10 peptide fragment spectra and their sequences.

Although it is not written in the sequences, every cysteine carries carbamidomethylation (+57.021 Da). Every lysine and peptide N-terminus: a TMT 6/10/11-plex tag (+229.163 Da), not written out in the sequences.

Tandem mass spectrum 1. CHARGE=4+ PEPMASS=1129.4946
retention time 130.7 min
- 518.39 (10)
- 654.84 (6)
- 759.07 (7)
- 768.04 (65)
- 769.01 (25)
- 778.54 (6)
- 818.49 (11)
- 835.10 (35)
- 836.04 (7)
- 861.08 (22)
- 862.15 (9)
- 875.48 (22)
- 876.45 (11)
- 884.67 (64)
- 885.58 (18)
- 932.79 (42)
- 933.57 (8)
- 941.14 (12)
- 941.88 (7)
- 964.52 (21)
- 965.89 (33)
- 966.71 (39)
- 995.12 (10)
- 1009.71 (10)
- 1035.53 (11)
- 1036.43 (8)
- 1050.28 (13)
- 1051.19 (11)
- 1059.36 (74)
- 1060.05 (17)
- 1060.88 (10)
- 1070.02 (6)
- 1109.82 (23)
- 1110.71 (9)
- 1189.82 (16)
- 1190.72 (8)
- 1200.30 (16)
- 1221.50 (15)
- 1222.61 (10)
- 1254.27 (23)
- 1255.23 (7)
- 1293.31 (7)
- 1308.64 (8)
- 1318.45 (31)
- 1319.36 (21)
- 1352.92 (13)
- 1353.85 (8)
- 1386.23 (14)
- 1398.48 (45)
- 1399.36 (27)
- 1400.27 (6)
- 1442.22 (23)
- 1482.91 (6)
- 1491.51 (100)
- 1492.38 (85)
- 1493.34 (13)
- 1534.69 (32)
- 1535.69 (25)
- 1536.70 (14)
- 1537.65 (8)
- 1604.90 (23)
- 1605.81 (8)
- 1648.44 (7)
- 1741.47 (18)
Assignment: WTPPQDSGGREDIVYSVTCEQCWPESGECGPCEASVR - 99%
Peak annotations: y9^2 (518.39), y12^2 (654.84), y14^2 (768.04), b12^2 (778.54), y7 (818.49), b13^2 (835.10), y15^2 (861.08), y8 (875.48), y8 M+1 (876.45), b14^2 (884.67), y16^2 (941.14), b15^2 (965.89), b16^2 (1009.71), y9 (1035.53), y9 M+1 (1036.43), b17^2 (1059.36), b18^2 (1109.82), b19^2 (1189.82), y20^2 (1200.30), y11 (1221.50), y11 M+1 (1222.61), b20^2 (1254.27), y22^2 (1293.31), y12 (1308.64), b21^2 (1318.45), b22^2 (1398.48), b23^2 (1491.51), y14 (1534.69), y14 M+1 (1535.69)

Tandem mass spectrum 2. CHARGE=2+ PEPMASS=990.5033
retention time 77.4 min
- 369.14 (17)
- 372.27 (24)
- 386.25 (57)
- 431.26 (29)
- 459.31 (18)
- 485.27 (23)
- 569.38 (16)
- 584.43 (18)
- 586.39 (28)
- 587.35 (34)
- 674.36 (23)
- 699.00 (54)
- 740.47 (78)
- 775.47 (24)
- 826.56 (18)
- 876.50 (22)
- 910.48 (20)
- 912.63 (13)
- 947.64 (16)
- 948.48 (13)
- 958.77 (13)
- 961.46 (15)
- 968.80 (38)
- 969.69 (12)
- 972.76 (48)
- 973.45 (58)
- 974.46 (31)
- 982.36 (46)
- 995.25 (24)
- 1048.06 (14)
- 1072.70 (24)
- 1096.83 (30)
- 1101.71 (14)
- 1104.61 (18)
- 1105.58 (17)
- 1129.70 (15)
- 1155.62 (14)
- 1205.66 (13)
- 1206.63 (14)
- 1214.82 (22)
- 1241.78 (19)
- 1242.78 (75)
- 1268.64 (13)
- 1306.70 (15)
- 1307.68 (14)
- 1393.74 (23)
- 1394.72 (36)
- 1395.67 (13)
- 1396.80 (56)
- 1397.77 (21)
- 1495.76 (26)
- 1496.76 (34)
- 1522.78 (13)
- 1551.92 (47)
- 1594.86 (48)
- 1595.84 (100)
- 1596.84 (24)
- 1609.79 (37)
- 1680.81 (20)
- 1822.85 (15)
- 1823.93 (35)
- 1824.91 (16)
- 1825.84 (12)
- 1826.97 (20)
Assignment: AASQSTTDYNQVVPNR - 99%
Peak annotations: y3-NH3 (369.14), b2 (372.27), y3 (386.25), a3 (431.26), b3 (459.31), y4 (485.27), b4-H2O (569.38), y5 (584.43), b4 (587.35), b5 (674.36), b6 (775.47), y7 (826.56), b7 (876.50), b8-H2O (973.45), b8-H2O M+1 (974.46), precursor-NH3^2 (982.36), y9 (1104.61), y10 (1205.66), b10 (1268.64), y11 (1306.70), y11 M+1 (1307.68), y12 (1393.74), b11 (1396.80), b11 M+1 (1397.77), b12 (1495.76), b13 (1594.86)

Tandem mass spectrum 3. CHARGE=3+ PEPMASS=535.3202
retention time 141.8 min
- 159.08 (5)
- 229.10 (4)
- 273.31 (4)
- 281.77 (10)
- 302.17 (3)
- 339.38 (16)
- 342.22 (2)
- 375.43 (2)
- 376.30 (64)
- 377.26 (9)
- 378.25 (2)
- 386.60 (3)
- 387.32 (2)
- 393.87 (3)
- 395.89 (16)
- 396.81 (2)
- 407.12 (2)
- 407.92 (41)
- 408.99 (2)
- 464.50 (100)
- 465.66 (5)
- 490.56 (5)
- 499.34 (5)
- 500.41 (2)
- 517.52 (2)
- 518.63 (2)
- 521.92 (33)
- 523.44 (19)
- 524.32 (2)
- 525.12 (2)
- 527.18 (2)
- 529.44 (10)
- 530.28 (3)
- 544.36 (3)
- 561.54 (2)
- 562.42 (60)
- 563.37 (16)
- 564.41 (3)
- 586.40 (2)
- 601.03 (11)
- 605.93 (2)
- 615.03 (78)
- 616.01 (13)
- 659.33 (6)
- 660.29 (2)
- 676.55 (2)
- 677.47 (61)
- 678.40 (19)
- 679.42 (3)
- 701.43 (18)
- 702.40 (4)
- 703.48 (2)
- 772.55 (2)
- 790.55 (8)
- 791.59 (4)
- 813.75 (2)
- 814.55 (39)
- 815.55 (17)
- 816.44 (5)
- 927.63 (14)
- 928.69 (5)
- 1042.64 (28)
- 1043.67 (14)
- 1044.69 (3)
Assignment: GVISDILDWK - 99%
Peak annotations: W immonium (159.08), y2^2 (281.77), y3^2 (339.38), b5-H2O^2 (342.22), y1 (376.30), y1 M+1 (377.26), y4^2 (395.89), b6^2 (407.92), b7^2 (464.50), b3 (499.34), b3 M+1 (500.41), b8^2 (521.92), precursor-H2O^3 (529.44), y2 (562.42), y2 M+1 (563.37), b4 (586.40), y8-H2O^2 (601.03), b9-H2O^2 (605.93), b9^2 (615.03), y3 (677.47), y3 M+1 (678.40), b5 (701.43), b5 M+1 (702.40), y4 (790.55), y4 M+1 (791.59), b6 (814.55), b6 M+1 (815.55), b7 (927.63), b7 M+1 (928.69), b8 (1042.64), b8 M+1 (1043.67)

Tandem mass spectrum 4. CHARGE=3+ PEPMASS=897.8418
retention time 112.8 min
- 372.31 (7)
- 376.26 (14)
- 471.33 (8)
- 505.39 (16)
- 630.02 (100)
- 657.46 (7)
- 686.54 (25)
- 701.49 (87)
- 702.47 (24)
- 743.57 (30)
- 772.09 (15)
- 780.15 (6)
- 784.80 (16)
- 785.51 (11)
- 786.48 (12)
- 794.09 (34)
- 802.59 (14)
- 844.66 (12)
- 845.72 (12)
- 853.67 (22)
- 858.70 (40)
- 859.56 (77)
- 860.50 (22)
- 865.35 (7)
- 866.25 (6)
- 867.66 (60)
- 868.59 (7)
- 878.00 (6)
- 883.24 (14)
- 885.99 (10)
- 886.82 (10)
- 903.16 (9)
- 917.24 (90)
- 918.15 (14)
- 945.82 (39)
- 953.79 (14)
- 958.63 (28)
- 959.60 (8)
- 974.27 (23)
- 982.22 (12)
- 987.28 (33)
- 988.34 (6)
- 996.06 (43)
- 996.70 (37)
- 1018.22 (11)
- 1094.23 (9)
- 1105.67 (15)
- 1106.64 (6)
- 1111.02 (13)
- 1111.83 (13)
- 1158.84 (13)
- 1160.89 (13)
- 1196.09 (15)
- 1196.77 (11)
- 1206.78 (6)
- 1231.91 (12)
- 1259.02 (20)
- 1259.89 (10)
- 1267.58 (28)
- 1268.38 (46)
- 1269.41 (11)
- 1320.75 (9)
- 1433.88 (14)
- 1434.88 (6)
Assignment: AAVGEEKDINTFVGTPVEK - 99%
Peak annotations: b2 (372.31), y1 (376.26), b3 (471.33), y2 (505.39), b8^2 (630.02), b5 (657.46), b9^2 (686.54), y4 (701.49), y4 M+1 (702.47), b10^2 (743.57), b6 (786.48), b11^2 (794.09), y5 (802.59), b12-H2O^2 (858.70), y6 (859.56), y6 M+1 (860.50), b12^2 (867.66), b13^2 (917.24), b14^2 (945.82), y13^2 (953.79), y7 (958.63), y7 M+1 (959.60), b15-H2O^2 (987.28), b15^2 (996.06), y14^2 (1018.22), b17^2 (1094.23), y8 (1105.67), y8 M+1 (1106.64), y16^2 (1111.02), b18^2 (1158.84), y17^2 (1160.89), y18^2 (1196.09), y9 (1206.78), y10 (1320.75), y11 (1433.88), y11 M+1 (1434.88)

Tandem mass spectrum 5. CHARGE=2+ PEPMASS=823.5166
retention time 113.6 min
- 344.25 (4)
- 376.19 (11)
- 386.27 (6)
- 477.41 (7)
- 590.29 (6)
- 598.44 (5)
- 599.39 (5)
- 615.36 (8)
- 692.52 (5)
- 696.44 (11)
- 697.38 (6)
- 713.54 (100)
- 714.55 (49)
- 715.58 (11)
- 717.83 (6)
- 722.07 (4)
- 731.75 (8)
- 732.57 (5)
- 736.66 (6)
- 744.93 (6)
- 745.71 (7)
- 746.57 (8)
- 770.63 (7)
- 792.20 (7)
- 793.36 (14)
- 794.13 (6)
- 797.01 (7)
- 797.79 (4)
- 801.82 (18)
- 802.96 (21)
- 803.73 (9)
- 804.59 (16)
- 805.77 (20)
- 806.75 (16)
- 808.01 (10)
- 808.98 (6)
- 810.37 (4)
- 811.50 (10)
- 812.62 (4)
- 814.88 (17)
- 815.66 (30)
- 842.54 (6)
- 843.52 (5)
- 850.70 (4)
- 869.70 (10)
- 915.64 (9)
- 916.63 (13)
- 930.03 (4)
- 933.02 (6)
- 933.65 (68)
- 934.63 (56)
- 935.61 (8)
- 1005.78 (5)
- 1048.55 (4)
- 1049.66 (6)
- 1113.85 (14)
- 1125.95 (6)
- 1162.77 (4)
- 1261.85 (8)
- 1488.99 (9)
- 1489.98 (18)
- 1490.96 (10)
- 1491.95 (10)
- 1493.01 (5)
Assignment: RVLDELTLTK - 99%
Peak annotations: y1 (376.19), b1 (386.27), y2 (477.41), y3 (590.29), b3 (598.44), b4-NH3 (696.44), b4-NH3 M+1 (697.38), b4 (713.54), b4 M+1 (714.55), y5 (804.59), precursor-H2O^2 (814.88), b5 (842.54), y6-H2O (915.64), y6-NH3 (916.63), y6 (933.65), y7 (1048.55)

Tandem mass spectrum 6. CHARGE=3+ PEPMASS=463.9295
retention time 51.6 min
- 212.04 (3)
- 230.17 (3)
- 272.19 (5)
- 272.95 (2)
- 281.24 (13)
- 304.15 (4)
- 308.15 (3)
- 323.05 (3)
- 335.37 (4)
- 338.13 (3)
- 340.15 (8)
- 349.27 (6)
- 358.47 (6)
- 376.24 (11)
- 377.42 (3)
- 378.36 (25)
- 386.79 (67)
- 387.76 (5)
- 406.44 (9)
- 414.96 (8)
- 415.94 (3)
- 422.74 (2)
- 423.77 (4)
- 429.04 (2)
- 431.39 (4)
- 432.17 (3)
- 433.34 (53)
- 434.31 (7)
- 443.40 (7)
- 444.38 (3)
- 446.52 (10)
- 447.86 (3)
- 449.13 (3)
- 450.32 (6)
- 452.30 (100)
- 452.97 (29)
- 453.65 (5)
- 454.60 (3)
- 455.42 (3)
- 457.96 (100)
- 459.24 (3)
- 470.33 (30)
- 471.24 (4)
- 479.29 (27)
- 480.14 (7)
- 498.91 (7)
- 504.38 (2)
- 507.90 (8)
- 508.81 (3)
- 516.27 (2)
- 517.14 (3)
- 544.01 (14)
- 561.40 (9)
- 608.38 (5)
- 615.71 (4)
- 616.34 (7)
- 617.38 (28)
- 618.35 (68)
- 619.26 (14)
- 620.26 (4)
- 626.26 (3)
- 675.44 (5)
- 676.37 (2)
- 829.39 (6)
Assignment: TEGTPNQGK - 99%
Peak annotations: y3^2 (281.24), y1 (376.24), y1 M+1 (377.42), y5^2 (386.79), b6-H2O^2 (406.44), y2 (433.34), y2 M+1 (434.31), precursor-H2O^3 (457.96), b7-H2O^2 (470.33), b7^2 (479.29), y3 (561.40), b4 (618.35), b4 M+1 (619.26), y4 (675.44), y4 M+1 (676.37), b6 (829.39)

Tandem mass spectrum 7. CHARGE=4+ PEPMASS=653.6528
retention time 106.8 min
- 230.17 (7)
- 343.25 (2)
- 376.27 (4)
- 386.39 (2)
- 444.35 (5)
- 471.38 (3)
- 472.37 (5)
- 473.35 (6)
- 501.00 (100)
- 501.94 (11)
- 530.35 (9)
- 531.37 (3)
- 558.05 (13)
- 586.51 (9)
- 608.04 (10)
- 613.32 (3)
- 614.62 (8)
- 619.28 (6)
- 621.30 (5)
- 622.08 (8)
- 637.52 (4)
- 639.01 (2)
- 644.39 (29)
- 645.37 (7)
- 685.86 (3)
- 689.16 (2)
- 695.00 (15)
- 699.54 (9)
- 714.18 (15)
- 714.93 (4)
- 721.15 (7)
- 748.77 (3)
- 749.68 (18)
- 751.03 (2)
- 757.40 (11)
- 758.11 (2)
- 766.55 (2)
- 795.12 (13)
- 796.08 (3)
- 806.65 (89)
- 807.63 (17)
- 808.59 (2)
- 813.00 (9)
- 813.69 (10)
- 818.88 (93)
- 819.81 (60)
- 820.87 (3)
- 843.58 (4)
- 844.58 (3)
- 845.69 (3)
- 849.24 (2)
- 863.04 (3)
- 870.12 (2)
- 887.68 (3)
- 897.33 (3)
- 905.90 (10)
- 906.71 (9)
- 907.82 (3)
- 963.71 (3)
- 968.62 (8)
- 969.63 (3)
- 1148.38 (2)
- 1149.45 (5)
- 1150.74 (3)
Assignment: LEGDLKGPEVDIKGPK - 98%
Peak annotations: b1 (343.25), y1 (376.27), b2 (472.37), y2 (473.35), y5^2 (501.00), y3 (530.35), y3 M+1 (531.37), b6^2 (558.05), b7^2 (586.51), y7^2 (608.04), b4 (644.39), b4 M+1 (645.37), b13^3 or y13^3 (695.00), b9^2 (699.54), y14^3 or b14^3 (714.18), y9^2 (721.15), y10^2 (749.68), b5 (757.40), b11^2 (806.65), b12^2 (863.04), y4 (887.68)

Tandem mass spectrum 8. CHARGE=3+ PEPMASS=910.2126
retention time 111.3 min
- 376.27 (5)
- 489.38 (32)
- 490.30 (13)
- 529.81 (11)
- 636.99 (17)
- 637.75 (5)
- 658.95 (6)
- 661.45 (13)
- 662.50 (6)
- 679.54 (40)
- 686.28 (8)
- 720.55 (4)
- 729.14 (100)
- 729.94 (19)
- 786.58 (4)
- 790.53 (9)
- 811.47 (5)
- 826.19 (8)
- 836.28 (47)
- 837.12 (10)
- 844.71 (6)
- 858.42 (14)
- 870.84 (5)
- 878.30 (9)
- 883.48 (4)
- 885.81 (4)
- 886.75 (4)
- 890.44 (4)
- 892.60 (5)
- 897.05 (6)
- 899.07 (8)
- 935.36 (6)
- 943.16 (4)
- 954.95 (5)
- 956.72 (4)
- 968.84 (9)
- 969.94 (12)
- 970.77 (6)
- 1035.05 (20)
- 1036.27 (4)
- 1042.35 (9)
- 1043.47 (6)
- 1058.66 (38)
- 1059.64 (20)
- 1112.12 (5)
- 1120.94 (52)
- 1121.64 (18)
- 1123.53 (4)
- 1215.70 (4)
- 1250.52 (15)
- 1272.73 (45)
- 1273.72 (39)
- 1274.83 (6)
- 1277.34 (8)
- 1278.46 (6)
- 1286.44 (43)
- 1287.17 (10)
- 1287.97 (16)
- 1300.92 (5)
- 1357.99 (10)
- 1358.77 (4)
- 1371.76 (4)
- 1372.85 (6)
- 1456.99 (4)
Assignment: AKGEVDVDVPKLEGDLK - 99%
Peak annotations: y1 (376.27), y2 (489.38), y2 M+1 (490.30), b6^2 (529.81), b8^2 (636.99), y4 (661.45), y4 M+1 (662.50), y8^2 (679.54), b9^2 (686.28), y9^2 (729.14), y10^2 (786.58), y5 (790.53), y11^2 (836.28), b4 (844.71), y13^2 (943.16), b12^2 (969.94), b13^2 (1035.05), b6 (1058.66), b6 M+1 (1059.64), b15^2 (1120.94), b8 (1272.73), b8 M+1 (1273.72), y8 (1357.99), b9 (1371.76), y9 (1456.99)

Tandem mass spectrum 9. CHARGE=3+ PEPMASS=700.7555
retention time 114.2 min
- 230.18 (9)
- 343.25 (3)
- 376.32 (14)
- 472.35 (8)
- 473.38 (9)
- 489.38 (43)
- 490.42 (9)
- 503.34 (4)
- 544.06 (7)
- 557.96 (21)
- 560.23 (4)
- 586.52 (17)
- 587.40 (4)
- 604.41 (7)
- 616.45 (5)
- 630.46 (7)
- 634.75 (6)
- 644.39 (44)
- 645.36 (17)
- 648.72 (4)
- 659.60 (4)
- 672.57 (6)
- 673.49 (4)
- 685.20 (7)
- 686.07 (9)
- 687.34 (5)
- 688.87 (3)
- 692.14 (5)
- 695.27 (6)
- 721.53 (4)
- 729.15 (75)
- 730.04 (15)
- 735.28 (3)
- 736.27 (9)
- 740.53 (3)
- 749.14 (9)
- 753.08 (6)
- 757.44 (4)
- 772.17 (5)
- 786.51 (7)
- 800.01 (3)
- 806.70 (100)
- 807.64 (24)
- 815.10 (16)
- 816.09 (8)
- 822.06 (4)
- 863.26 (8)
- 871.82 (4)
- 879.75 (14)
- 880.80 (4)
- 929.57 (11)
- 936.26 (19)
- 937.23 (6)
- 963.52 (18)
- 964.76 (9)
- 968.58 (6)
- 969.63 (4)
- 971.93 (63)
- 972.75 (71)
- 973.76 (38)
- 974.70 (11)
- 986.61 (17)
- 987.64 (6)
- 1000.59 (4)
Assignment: LEGDLKGPEVDIK - 99%
Peak annotations: b1 (343.25), y1 (376.32), b2 (472.35), y2 (489.38), y2 M+1 (490.42), b6^2 (557.96), b7^2 (586.52), y3 (604.41), b4 (644.39), b4 M+1 (645.36), y8^2 (672.57), y9^2 (729.15), b10^2 (749.14), b5 (757.44), y10^2 (786.51), b11^2 (806.70), y11^2 (815.10), b12^2 (863.26), y12^2 (879.75), y6 (929.57), y7-H2O (968.58), y7-H2O M+1 (969.63), y7 (986.61), y7 M+1 (987.64)

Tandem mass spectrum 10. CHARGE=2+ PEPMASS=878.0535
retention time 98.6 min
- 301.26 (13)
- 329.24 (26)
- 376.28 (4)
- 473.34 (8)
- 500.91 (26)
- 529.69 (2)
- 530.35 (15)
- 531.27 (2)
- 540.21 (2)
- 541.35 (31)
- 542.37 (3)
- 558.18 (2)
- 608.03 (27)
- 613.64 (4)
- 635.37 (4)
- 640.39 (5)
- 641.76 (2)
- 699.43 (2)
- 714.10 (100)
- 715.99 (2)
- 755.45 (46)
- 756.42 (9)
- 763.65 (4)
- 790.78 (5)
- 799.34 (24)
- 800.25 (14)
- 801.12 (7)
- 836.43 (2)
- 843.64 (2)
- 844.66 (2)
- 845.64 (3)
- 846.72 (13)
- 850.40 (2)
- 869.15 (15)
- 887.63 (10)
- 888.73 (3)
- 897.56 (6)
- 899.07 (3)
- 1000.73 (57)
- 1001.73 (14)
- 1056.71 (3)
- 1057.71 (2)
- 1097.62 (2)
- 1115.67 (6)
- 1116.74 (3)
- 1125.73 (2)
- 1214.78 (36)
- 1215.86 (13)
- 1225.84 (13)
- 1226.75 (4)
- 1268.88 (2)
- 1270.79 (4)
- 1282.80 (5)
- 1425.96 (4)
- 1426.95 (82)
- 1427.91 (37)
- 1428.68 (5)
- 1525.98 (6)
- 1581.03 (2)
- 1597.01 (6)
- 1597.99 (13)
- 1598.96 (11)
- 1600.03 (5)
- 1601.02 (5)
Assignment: VPDVDIKGPK - 99%
Peak annotations: a1 (301.26), b1 (329.24), y1 (376.28), y2 (473.34), y5^2 (500.91), y3 (530.35), y3 M+1 (531.27), b3 (541.35), b3 M+1 (542.37), y7^2 (608.03), b4 (640.39), y9^2 (714.10), b5 (755.45), b5 M+1 (756.42), precursor-H2O^2 (869.15), y4 (887.63), y4 M+1 (888.73), y5 (1000.73), y5 M+1 (1001.73), y6 (1115.67), y6 M+1 (1116.74), y7 (1214.78), y7 M+1 (1215.86), b7 (1225.84), b7 M+1 (1226.75), b8 (1282.80), y9 (1426.95), y9 M+1 (1427.91)

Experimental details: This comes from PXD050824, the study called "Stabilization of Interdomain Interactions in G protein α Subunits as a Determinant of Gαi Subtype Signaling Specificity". Taxon: Homo sapiens. Proteins were subjected to digestion with trypsin. Acquired on Orbitrap Fusion with CID. Fragment m/z values are accurate only to about 0.5.